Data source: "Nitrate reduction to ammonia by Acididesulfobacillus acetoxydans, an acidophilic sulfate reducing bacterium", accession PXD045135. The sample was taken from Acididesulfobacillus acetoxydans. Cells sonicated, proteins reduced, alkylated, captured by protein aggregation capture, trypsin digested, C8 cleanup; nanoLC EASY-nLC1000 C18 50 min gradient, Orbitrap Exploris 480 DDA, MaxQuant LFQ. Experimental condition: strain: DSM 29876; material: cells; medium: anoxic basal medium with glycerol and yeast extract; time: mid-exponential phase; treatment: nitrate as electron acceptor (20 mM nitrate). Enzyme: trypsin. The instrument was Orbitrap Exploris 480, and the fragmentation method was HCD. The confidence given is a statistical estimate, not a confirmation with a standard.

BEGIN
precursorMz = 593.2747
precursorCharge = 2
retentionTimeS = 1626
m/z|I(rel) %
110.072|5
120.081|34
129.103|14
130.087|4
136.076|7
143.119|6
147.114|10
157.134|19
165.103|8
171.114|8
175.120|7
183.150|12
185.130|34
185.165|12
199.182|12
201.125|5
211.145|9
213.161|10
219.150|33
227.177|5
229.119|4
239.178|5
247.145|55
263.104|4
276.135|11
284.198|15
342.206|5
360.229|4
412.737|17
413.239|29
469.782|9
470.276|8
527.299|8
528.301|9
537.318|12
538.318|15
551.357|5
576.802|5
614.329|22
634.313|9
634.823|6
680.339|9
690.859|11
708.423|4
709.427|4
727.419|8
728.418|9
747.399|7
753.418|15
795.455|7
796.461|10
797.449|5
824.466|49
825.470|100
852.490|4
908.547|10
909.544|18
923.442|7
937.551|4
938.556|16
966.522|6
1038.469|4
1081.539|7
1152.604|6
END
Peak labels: 175.120 [y1+ +R] | 680.339 [y5+] | 923.442 [y7+ +GW] | 1038.469 [y8+ +D] | 263.104 [b2+ +FD] | 120.081 [imm(F)]
Likeliest peptide: FDGWTEQFR (90%)
PTMs: none
Elemental formula: C55H72N14O16
Mass error: +8.2 ppm
Intensity explained: 8%
Cleavages seen: 4 of 8
From protein: Radical SAM domain protein (DEACI_0050, A0A8S0W1K2)
Stretches of unproven order: G3-W4, T5-F8
Likely co-fragmented peptide: VFLPLSGPTPR (2+), giving 247.145 [b2+] | 360.229 [b3+] | 470.276 [y4+] | 527.299 [y5+] | 614.329 [y6+] | 824.466 [y8+] | 937.551 [y9+]